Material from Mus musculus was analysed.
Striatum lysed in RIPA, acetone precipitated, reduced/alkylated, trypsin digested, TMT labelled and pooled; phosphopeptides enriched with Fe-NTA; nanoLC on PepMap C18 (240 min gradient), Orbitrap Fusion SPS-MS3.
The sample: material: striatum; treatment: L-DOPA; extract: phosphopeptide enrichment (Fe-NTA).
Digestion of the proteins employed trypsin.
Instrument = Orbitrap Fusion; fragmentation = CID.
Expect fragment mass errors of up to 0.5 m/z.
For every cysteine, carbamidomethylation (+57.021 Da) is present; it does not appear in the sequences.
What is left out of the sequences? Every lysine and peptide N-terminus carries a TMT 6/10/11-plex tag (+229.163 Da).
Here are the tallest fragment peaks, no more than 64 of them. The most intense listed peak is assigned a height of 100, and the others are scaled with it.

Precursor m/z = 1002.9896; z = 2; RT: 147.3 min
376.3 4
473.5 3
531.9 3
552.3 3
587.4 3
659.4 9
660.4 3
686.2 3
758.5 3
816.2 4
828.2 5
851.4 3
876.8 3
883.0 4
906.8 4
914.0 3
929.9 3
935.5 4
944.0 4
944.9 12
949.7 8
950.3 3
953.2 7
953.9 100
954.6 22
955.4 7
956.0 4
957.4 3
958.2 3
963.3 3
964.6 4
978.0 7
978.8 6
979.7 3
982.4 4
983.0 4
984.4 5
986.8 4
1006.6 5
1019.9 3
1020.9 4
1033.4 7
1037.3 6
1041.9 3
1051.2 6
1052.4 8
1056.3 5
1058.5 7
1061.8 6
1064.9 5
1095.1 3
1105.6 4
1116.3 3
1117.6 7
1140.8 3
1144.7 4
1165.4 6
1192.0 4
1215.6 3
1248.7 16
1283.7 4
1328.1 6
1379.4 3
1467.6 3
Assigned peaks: y1 +K 376.3, y4 +PGE 659.4, y7 +PES(+79.97) 1052.4, y7-H3PO4 954.6, b6-H2O 935.5, b7-NH3 1033.4, b9-H3PO4 1248.7, parent-H3PO4++ 953.9, y4 M+1 660.4
Best hit: FNFESVPES(+79.97)PGEK, high
Modifications: phosphorylation on S9
Chemical formula: C82[13C]8H136N17[15N]2O30P
Error: -0.0 ppm
Intensity explained: 42%
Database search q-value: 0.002
Protein match: Trafficking protein particle complex subunit 9 (Trappc9, Q3U0M1)
Organism: Mus musculus
Stretches of unproven order: F1-V6, P7-S9, P10-E12